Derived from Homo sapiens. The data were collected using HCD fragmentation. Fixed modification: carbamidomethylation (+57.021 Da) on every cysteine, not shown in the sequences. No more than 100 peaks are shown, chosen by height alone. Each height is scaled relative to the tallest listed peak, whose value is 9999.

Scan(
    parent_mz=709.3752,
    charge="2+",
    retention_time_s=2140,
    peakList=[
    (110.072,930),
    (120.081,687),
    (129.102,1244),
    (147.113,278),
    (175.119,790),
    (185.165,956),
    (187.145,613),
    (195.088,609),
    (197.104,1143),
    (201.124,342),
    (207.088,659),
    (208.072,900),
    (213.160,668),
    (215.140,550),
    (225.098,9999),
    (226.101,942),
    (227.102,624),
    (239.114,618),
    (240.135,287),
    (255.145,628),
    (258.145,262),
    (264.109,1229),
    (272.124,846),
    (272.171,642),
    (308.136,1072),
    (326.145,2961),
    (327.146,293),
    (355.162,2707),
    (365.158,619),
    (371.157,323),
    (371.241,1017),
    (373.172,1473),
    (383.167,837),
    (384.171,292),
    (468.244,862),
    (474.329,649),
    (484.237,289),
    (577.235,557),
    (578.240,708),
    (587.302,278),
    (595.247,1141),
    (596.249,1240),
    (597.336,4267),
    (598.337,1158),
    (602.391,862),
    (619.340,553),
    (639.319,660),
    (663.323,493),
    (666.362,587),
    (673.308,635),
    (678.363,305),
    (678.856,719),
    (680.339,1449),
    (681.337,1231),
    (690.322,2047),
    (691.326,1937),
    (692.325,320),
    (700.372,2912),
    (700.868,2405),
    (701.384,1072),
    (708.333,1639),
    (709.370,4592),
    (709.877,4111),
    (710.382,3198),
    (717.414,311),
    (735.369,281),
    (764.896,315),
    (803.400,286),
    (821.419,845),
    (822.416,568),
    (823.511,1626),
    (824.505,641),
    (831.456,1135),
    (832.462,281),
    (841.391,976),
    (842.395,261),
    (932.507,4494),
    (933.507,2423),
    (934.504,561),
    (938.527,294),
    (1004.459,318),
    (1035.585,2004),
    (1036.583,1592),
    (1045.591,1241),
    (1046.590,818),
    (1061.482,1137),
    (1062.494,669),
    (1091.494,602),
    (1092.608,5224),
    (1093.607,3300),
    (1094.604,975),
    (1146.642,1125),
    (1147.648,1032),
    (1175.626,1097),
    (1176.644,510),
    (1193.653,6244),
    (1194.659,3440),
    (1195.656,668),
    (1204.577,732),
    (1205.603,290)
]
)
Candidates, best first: {"SHTGPDLIPEVPR": "99%"}
Formula: C62H100N18O20; Monoisotopic mass: 1416.7361 Da; Mass error: -0.2 ppm; Explained intensity: 51%; Cleavages seen: 9 of 12; From protein: G protein-coupled receptor kinase 6 (GRK6, P43250); Residues: 111-123; Stretches of unproven order: S1-H2, P9-E10
Marked peaks: 110.072 (H immonium), 175.119 (y1), 197.104 (a2), 207.088 (b2-H2O), 225.098 (b2), 226.101 (b2 13C), 227.102 (int. PE), 239.114 (int. HT), 255.145 (y2-NH3), 272.171 (y2), 308.136 (b3-H2O), 326.145 (b3), 327.146 (b3 13C), 365.158 (b4-H2O), 371.157 (int. TGPD), 371.241 (y3), 383.167 (b4), 384.171 (b4 13C), 577.235 (b6-H2O), 595.247 (b6), 597.336 (y5), 598.337 (y5 13C), 690.322 (b7-H2O), 700.372 (parent-H2O²⁺), 700.868 (parent-H2O²⁺ 13C), 803.400 (b8-H2O), 821.419 (b8), 822.416 (b8 13C), 823.511 (y7), 938.527 (y8), 1035.585 (y9), 1036.583 (y9 13C), 1092.608 (y10), 1093.607 (y10 13C), 1094.604 (y10 13C2), 1193.653 (y11), 1194.659 (y11 13C), 1195.656 (y11 13C2)